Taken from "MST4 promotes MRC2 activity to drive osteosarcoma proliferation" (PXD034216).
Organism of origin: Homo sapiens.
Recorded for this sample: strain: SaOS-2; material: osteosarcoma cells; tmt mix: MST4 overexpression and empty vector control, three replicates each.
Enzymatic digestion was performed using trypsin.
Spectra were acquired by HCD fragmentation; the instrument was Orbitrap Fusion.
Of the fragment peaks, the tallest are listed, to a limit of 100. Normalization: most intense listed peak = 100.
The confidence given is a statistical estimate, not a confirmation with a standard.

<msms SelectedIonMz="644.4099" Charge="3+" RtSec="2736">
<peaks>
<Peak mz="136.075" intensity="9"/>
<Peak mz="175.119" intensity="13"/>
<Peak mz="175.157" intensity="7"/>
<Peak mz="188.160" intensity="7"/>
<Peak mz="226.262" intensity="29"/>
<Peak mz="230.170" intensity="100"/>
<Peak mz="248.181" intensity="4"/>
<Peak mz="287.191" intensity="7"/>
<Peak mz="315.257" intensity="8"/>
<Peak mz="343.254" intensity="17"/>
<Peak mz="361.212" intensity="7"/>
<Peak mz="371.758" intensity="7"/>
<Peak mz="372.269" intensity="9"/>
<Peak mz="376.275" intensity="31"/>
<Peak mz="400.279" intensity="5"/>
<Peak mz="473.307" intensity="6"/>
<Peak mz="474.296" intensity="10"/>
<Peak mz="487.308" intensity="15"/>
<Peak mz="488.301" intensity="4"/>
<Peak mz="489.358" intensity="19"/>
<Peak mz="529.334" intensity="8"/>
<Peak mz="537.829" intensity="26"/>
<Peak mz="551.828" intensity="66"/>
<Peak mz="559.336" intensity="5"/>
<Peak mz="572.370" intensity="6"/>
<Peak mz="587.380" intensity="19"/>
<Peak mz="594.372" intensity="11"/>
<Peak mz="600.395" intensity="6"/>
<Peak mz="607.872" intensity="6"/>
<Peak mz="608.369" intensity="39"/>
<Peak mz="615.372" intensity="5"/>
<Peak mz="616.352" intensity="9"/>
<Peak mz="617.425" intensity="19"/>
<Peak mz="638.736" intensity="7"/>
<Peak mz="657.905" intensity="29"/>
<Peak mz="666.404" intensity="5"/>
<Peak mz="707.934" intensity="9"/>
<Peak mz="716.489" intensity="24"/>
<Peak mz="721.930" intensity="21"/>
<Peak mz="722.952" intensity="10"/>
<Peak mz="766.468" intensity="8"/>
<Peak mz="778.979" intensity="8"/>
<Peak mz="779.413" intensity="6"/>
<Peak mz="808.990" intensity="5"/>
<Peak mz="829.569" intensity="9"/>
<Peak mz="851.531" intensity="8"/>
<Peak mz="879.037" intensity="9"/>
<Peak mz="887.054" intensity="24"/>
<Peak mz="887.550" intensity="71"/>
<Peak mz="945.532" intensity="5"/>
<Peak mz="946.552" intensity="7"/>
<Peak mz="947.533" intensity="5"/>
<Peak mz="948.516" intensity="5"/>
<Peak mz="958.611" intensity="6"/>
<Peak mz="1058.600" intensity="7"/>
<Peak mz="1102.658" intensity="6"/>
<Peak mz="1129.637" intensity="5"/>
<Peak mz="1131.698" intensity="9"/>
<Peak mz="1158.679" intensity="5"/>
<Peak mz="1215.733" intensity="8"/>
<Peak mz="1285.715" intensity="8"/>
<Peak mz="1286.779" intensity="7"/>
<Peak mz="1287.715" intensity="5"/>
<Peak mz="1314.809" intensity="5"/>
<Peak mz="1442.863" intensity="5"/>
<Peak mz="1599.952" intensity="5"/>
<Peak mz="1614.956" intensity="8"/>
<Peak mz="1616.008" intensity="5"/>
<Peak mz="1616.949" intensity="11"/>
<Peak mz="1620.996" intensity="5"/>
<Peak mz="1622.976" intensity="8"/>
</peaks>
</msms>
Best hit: [TMT6plex]-GLSK[TMT6plex]EEIVQLK[TMT6plex]
Estimated confidence: 99%
Alternatives: none in contention
PTMs: a TMT 6/10/11-plex tag on the N-terminus, a TMT 6/10/11-plex tag on K4 and a TMT 6/10/11-plex tag on K11 | Elemental formula: C79[13C]12H158N17[15N]3O24 | Intensity explained: 49% | Stretches of unproven order: K4-E5
What each peak is: 376.275 is y1+, 489.358 is y2+, 617.425 is y3+, 716.489 is y4+, 829.569 is y5+, 958.611 is y6+, 722.952 is y8++, 766.468 is y9++, 287.191 is b1+, 400.279 is b2+, 487.308 is b3+, 1102.658 is b6+, 551.828 is b6++, 1215.733 is b7+, 608.369 is b7++, 1314.809 is b8+, 657.905 is b8++, 1442.863 is b9+, 721.930 is b9++, 600.395 is y3-NH3+, 638.736 is precursor-NH3+++, 616.352 is int. K[TMT6plex]EE, 230.170 is whole tag